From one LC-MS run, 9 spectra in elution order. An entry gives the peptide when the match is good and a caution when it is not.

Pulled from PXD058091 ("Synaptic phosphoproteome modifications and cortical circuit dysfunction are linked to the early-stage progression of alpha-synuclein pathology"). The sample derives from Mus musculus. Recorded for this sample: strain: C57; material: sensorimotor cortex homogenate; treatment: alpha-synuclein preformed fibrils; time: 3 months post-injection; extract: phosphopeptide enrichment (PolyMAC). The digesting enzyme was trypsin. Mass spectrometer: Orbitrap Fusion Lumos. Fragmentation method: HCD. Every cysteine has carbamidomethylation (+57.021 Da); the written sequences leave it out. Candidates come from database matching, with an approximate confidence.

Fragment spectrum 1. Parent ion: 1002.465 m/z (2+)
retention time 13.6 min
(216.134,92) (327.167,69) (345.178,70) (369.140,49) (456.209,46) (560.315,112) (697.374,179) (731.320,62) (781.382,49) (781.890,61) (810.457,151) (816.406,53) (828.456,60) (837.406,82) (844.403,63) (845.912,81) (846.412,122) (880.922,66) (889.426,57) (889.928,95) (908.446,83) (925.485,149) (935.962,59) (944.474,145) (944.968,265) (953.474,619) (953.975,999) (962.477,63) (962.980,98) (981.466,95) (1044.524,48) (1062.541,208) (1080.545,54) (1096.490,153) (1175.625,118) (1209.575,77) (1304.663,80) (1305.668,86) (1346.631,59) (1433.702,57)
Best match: SKEEQELHDIHS(ph)TRSK
Estimated confidence: toss-up, 50%
Lower-ranked matches: SKEEQELHDIHST(ph)RSK [long shot, 35%]; SKEEQELHDIHSTRS(ph)K [long shot, 15%]
The fragments leave the site open.
Fragment assignments, assuming the first: p-98^2+ isotope at 953.975 | p-98^2+ at 953.474 | y9-98 at 1062.541 | y6-98 at 697.374 | b9 at 1096.490 | y7-98 at 810.457 | y8-98 at 925.485 | y14-98^2+ isotope at 846.412 | y10-98 at 1175.625 | y5-98 at 560.315 | b8 at 981.466 | b2 at 216.134 | y11-98 isotope at 1305.668 | y7 at 908.446 | y14-98^2+ at 845.912 | y11-98 at 1304.663 | b10 at 1209.575 | b3 at 345.178 | b3-18 at 327.167 | b7 at 844.403 | b6 at 731.320 | y13-98^2+ isotope at 781.890 | b11 at 1346.631 | a7 at 816.406 | y13-98^2+ at 781.382 | b4-18 at 456.209

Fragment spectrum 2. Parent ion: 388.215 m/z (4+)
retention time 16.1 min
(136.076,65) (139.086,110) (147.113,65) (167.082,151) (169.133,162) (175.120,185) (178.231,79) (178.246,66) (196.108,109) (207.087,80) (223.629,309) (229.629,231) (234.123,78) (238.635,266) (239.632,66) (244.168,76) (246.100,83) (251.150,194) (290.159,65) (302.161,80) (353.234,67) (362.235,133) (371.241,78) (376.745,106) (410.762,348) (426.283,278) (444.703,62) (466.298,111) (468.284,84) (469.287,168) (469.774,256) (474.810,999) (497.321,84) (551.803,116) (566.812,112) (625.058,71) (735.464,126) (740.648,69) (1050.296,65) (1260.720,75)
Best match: LHSS(ph)PPVVRPRPK
Estimated confidence: likely, 80%
Lower-ranked matches: LHS(ph)SPPVVRPRPK [long shot, 20%]
The fragments leave the site open.
Fragment assignments, assuming the first: y8^2+ at 474.810 | y7^2+ at 426.283 | b2 at 251.150 | y6-17 at 735.464 | y8-17^2+ at 466.298 | y6^2+ at 376.745 | y4 at 497.321 | y2 at 244.168 | y1 at 147.113

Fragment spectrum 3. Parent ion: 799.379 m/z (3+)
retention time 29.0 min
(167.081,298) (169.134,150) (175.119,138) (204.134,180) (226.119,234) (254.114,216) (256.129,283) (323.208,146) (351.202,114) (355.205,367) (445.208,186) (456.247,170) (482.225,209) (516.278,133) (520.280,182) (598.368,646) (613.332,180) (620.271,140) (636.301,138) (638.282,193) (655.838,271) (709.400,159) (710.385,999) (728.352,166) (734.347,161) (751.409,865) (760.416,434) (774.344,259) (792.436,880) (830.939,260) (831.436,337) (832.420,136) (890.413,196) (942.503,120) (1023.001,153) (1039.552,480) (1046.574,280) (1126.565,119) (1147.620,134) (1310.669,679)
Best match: SS(ph)PPATDPGPVPSSPSQEPPTKR
Estimated confidence: toss-up, 60%
Lower-ranked matches: S(ph)SPPATDPGPVPSSPSQEPPTKR [long shot, 25%]; SSPPAT(ph)DPGPVPSSPSQEPPTKR [long shot, 5%]
The fragments leave the site open.
Fragment assignments, assuming the first: y6-17 at 710.385 | y12 at 1310.669 | y5 at 598.368 | y9 at 1039.552 | y6-18^2+ at 355.205 | y16^2+ isotope at 831.436 | y12^2+ at 655.838 | y16^2+ at 830.939 | b3-98 at 254.114 | int(PPATD) at 482.225 | b7-98 at 638.282 | y9^2+ at 520.280 | y6-18 at 709.400 | y1 at 175.119 | int(PSQEPP) at 636.301 | y8 at 942.503 | int(PGPV) at 351.202

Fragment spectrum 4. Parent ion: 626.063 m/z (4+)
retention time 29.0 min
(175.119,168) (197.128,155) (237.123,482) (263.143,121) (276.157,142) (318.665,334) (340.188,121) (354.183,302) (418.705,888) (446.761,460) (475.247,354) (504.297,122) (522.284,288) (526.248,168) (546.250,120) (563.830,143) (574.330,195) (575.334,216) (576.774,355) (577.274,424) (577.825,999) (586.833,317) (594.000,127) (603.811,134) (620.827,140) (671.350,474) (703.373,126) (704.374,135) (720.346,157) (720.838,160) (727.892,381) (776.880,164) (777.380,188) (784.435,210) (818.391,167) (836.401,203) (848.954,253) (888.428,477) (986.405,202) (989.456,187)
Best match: ARVDHGAEIITQS(ph)PSRSSVASPR
Estimated confidence: very likely, 85%
Lower-ranked matches: other [long shot, 15%]
Fragment assignments: b8^2+ at 418.705 | y13-98^2+ at 671.350 | y14-98^2+ at 727.892 | b9^2+ at 475.247 | b6^2+ at 318.665 | b7^2+ at 354.183 | y10^2+ at 522.284 | y16-98^2+ at 848.954 | y15-98^2+ at 784.435 | b8 at 836.401 | y14^2+ isotope at 777.380 | y1 at 175.119 | b8-18 at 818.391 | y14^2+ at 776.880 | b13-18^2+ at 720.838 | y12-98^2+ at 620.827 | y7 at 703.373

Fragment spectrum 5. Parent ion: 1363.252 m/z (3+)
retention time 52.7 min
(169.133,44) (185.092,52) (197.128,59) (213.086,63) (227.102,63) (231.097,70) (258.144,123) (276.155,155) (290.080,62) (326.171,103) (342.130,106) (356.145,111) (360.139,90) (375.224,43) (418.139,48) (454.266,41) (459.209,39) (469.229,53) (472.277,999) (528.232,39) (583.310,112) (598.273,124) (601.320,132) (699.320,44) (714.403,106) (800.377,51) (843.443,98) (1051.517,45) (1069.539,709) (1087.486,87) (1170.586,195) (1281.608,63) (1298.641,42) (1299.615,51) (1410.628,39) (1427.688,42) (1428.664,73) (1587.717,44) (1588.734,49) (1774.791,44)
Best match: ETEVSKGSAES(ph)PDEGITTTEGEGECEQTPEELEPVEK
Estimated confidence: toss-up, 50%
Lower-ranked matches: ETEVS(ph)KGSAESPDEGITTTEGEGECEQTPEELEPVEK [long shot, 15%]; ETEVSKGS(ph)AESPDEGITTTEGEGECEQTPEELEPVEK [long shot, 15%]; other [long shot, 20%]
The fragments leave the site open.
Fragment assignments, assuming the first: y4 at 472.277 | y9 at 1069.539 | y10 at 1170.586 | y2 at 276.155 | y5 at 601.320 | int(PEELE) at 598.273 | y2-18 at 258.144 | y5-18 at 583.310 | int(PEE) at 356.145 | b3-18 at 342.130 | y6 at 714.403 | int(EPV) at 326.171 | y7 at 843.443 | b3 at 360.139 | b11-98 at 1087.486 | b2 at 231.097 | b2-18 at 213.086 | int(PE) at 227.102 | y11-17 at 1281.608 | int(EC) at 290.080 | int(PV) at 197.128 | int(PEEL) at 469.229 | b8-18 at 800.377 | int(CEQ) at 418.139 | int(PV-28) at 169.133 | y13 at 1587.717 | y3 at 375.224 | y11 at 1298.641 | y12 at 1427.688 | y4-18 at 454.266 | b5-18 at 528.232 | b4 at 459.209

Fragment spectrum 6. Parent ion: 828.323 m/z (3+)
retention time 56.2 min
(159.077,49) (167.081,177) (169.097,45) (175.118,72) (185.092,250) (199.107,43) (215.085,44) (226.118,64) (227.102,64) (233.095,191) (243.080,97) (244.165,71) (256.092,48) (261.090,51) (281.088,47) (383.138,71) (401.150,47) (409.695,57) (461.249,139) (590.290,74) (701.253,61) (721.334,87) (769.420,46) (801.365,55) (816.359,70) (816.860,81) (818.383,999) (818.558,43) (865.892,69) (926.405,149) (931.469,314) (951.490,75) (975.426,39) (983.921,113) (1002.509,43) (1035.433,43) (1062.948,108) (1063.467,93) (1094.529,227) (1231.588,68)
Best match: EMGTDGYS(ph)DSEHYLPMEGQTR
Estimated confidence: likely, 70%
Lower-ranked matches: EMGTDGYSDS(ph)EHYLPMEGQTR [long shot, 30%]
The fragments leave the site open.
Fragment assignments, assuming the first: y7 at 818.383 | y8 at 931.469 | y9 at 1094.529 | a2 at 233.095 | y16-98^2+ at 926.405 | y4 at 461.249 | y17-98^2+ at 983.921 | y19-98^2+ at 1062.948 | b2-18 at 243.080 | y6 at 721.334 | y14-98^2+ isotope at 816.860 | y5 at 590.290 | y1 at 175.118 | y14-98^2+ at 816.359 | y10 at 1231.588 | y7^2+ at 409.695 | y7-17 at 801.365 | b2 at 261.090 | int(GT) at 159.077 | b4-18 at 401.150

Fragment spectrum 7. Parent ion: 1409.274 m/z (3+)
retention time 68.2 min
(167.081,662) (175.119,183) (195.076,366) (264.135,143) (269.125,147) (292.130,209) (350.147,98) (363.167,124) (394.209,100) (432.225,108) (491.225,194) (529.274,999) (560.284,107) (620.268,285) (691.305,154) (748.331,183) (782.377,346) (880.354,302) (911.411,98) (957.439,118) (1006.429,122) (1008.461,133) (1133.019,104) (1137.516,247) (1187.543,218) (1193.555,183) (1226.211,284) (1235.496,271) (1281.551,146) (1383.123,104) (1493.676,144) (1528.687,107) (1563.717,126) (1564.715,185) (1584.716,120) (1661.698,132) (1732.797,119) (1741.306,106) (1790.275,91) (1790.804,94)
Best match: ASQPS(ph)PPAQEAGYSTLAQSYTPDHPSELPEEPSS(ph)PQER
Estimated confidence: long shot, 20%
Lower-ranked matches: ASQPSPPAQEAGYSTLAQSYT(ph)PDHPSELPEEPSS(ph)PQER [long shot, 10%]; AS(ph)QPSPPAQEAGYSTLAQSYTPDHPSELPEEPSS(ph)PQER [long shot, 10%]; ASQPS(ph)PPAQEAGYSTLAQSYTPDHPSELPEEPS(ph)SPQER [long shot, 5%]; other [toss-up, 55%]
The fragments leave the site open.
Fragment assignments, assuming the first: y4 at 529.274 | y7-98 at 782.377 | y7 at 880.354 | y10 at 1235.496 | y10-98 at 1137.516 | int(AGY) at 292.130 | y14-98 isotope at 1564.715 | y1 at 175.119 | b3-18 at 269.125 | y14 at 1661.698 | y14-98 at 1563.717 | y3 at 432.225 | int(PPAQ) at 394.209 | y8-98 at 911.411 | int(PDH) at 350.147

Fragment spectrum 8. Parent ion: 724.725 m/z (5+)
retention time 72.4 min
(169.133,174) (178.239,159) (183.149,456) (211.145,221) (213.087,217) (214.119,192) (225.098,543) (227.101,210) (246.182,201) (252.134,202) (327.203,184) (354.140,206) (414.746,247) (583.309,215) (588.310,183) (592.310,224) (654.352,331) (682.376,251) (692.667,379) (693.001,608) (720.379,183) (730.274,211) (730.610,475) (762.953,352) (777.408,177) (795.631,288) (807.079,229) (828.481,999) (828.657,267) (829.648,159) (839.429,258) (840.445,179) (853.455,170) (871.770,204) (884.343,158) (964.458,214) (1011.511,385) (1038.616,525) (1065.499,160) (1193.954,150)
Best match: SHETDGGS(ph)AHGDEEDDGPHFEPVVPLPDKIEVK
Estimated confidence: long shot, 35%
Lower-ranked matches: SHET(ph)DGGSAHGDEEDDGPHFEPVVPLPDKIEVK [long shot, 25%]; other [toss-up, 40%]
The fragments leave the site open.
Fragment assignments, assuming the first: y7 at 828.481 | b2 at 225.098 | y9 at 1038.616 | int(PDKIEV) at 682.376 | y7^2+ at 414.746 | int(PDKIE) at 583.309 | b3 at 354.140 | y2 at 246.182

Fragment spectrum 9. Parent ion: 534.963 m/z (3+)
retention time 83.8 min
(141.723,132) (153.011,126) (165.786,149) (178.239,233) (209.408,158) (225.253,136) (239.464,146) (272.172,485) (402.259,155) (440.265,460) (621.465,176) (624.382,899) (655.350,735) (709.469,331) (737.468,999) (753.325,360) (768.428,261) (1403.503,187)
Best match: RLSLPGLLSQVS(ph)PR
Estimated confidence: very likely, 90%
Lower-ranked matches: -
Fragment assignments: b7 at 737.468 | b6 at 624.382 | y6-98 at 655.350 | y2 at 272.172 | y4-98 at 440.265 | y6 at 753.325 | a7 at 709.469 | y7-98 at 768.428